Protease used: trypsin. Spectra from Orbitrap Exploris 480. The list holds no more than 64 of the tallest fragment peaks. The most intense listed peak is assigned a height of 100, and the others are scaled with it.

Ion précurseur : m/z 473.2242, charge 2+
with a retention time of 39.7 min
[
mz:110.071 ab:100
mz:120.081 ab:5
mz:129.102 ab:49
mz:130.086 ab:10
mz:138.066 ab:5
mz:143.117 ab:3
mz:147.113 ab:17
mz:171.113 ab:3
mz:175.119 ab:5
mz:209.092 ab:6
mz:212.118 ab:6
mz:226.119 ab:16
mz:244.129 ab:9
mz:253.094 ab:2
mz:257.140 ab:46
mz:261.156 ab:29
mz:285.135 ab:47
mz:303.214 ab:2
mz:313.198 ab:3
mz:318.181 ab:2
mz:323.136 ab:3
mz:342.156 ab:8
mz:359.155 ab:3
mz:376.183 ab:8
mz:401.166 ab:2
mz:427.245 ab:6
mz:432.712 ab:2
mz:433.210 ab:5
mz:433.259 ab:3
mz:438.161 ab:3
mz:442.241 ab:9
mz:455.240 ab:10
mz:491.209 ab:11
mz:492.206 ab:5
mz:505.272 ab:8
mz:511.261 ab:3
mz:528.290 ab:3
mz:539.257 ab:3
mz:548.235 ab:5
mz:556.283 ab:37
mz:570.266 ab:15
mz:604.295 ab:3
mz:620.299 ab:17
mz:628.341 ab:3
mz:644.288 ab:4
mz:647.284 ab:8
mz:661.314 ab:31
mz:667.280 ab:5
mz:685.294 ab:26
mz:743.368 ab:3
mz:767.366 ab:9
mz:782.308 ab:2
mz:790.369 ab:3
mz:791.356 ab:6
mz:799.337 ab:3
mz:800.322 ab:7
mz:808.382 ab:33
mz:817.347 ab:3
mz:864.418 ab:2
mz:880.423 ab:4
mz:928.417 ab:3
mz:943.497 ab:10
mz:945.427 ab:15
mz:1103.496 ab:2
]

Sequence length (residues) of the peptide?
The peptide has 8 residues.

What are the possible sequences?
* HFGIDDNK, almost certain, 99%

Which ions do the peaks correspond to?
y1 +K 147.113
y2 +N 261.156
y3 +D 376.183
y4 +D 491.209
y5 +I 604.295
y6 +G 661.314
y7 +F 808.382
b2 +HF 285.135
b3 +G 342.156
b4 +I 455.240
b5 +D 570.266
b6 +D 685.294
b7 +N 799.337
y1-H2O 129.102
y1-NH3 130.086
y2-NH3 244.129
y3-NH3 359.155
y6-NH3 644.288
y7-H2O 790.369
y7-NH3 791.356
b6-H2O 667.280
b7-NH3 782.308
a2 257.140
a4 427.245
internal-GI-CO 143.117
internal-GI 171.113
internal-FGI 318.181
internal-GIDD 401.166
internal-FGID 433.210
imm(H) 110.071
imm(F) 120.081
Likely co-fragmented peptide: RVGENPFDSDRK [z=3] - y2 303.214, b3 313.198, b4 442.241, y4 505.272, b5 556.283, y5 620.299, y6 767.366, y7 864.418